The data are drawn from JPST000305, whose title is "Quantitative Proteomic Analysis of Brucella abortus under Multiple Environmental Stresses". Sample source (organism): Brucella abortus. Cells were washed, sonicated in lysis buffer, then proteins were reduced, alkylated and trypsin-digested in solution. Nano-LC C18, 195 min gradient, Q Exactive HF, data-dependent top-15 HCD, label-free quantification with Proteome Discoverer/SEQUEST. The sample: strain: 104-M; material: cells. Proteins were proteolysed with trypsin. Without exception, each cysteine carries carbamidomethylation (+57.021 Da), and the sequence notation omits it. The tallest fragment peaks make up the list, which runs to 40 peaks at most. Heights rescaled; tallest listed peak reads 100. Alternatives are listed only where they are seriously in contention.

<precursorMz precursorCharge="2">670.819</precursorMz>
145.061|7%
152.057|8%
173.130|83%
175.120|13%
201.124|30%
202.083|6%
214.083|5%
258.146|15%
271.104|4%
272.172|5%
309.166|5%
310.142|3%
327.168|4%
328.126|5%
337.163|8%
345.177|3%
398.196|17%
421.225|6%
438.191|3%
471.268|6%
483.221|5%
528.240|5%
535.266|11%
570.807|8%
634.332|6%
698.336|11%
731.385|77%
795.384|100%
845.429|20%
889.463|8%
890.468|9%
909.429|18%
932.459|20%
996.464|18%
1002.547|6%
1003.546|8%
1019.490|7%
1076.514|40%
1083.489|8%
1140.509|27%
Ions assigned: 175.120 -> y1+, 421.225 -> y3+, 535.266 -> y4+, 698.336 -> y5+, 795.384 -> y6+, 398.196 -> y6++, 909.429 -> y7+, 996.464 -> y8+, 1083.489 -> y9+, 1140.509 -> y10+, 201.124 -> b2+, 258.146 -> b3+, 345.177 -> b4+, 471.268 -> y4-CH4SO+, 634.332 -> y5-CH4SO+, 731.385 -> y6-CH4SO+, 845.429 -> y7-CH4SO+, 932.459 -> y8-CH4SO+, 1019.490 -> y9-CH4SO+, 1076.514 -> y10-CH4SO+, 327.168 -> b4-H2O+, 528.240 -> b6-H2O+, 173.130 -> a2+, 145.061 -> internal-GS, 202.083 -> internal-SN
Best match: SLGSSNPYNM[Oxidation]VR [99%]
Mods: oxidation on M10 | Bond coverage: 9 of 11 | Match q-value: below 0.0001 | From protein: Small ribosomal subunit protein uS5 (rpsE, Q57CS5) | Order not fixed by the main ion series: S1-L2, M10-V11